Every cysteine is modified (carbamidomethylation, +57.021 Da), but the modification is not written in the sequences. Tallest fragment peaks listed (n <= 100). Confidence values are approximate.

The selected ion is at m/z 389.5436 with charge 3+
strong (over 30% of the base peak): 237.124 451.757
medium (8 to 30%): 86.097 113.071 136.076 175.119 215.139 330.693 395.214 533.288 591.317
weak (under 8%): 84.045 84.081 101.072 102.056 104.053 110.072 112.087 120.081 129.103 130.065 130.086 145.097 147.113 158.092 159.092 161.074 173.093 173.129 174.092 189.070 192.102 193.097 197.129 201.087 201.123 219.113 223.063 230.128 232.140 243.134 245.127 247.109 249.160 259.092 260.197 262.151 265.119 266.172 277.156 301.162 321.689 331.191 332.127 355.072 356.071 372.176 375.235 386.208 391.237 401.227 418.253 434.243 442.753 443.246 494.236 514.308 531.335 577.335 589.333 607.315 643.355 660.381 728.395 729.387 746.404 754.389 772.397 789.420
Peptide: TYLEELSRR
Match confidence: 0.99
Mods: none
Chemical formula: C50H83N15O17
Calculated monoisotopic mass: 1165.6091 Da
Intensity explained: 75%
Backbone bonds with an ion: 7 of 8
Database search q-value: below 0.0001
Protein match: Beta-phosphoglucomutase (pgcM, Q0RBC9)
Residues: 124-132
Protein's organism: Frankia alni
Observed mass: 1165.609 Da
Interpreted peaks: y(7)(2+) at 451.757; a(2) at 237.124; y(8)(2+) at 533.288; immonium Y at 136.076; y(6)(2+) at 395.214; immonium L/I at 86.097; y(1) at 175.119; y(5)(2+) at 330.693; internal LE-CO at 215.139; y(4)(2+) at 266.172; internal LE at 243.134; y(5)-NH3 at 643.355; b(2) at 265.119; immonium E-H2O at 84.045; internal LS-CO at 173.129; y(6)-NH3 at 772.397; internal YL-CO at 249.160; immonium R-NH3 at 112.087; y(6)-H2O(2+) at 386.208; y(3)-NH3 at 401.227; y(4)-NH3 at 514.308; internal LEE at 372.176; y(7)-NH3(2+) at 443.246; y(7)-H2O(2+) at 442.753; y(5) at 660.381; y(6) at 789.420; y(5)-H2O(2+) at 321.689; immonium E at 102.056; y(3) at 418.253; internal LS at 201.123; y(4) at 531.335; y(1)-NH3 at 158.092; internal EE at 259.092; b(2)-H2O at 247.109; internal YL at 277.156

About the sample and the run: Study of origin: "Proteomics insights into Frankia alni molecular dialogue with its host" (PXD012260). Sample species: Frankia alni ACN14a. Recorded for this sample: strain: ACN14a. enzyme=trypsin. For these measurements the instrument was Q Exactive.